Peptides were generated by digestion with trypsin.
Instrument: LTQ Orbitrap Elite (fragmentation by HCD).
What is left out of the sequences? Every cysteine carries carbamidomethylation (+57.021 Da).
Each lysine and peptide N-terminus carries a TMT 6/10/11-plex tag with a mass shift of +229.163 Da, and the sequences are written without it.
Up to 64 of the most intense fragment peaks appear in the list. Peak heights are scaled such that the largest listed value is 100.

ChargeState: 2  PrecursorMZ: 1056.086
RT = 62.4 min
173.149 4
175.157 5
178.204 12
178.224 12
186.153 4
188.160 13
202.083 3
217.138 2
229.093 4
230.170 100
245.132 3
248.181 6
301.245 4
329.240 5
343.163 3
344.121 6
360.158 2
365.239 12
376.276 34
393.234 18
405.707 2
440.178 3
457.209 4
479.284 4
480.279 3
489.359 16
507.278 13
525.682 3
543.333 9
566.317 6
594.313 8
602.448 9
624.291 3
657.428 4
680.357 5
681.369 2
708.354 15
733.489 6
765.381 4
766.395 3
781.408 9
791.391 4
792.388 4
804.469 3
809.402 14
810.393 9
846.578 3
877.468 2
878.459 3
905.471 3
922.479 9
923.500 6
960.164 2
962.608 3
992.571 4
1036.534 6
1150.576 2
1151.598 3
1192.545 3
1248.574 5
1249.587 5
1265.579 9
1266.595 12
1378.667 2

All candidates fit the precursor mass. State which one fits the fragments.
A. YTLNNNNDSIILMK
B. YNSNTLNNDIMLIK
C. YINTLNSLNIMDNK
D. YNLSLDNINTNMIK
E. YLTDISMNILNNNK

Answer: B

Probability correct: 99%
Fragment annotation:
376.276: y1
489.359: y2
602.448: y3
733.489: y4
846.578: y5
393.234: b1
507.278: b2
594.313: b3
708.354: b4
809.402: b5
922.479: b6
1036.534: b7
1150.576: b8
1265.579: b9
1378.667: b10
791.391: b5-H2O
792.388: b5-NH3
905.471: b6-NH3
1248.574: b9-NH3
365.239: a1
479.284: a2
566.317: a3
680.357: a4
781.408: a5
202.083: internal NS
217.138: internal IM-CO
229.093: internal NN
245.132: internal IM
343.163: internal NDI
344.121: internal NND
360.158: internal DIM
457.209: internal LNND
230.170: intact tag
1249.587: b9-NH3+i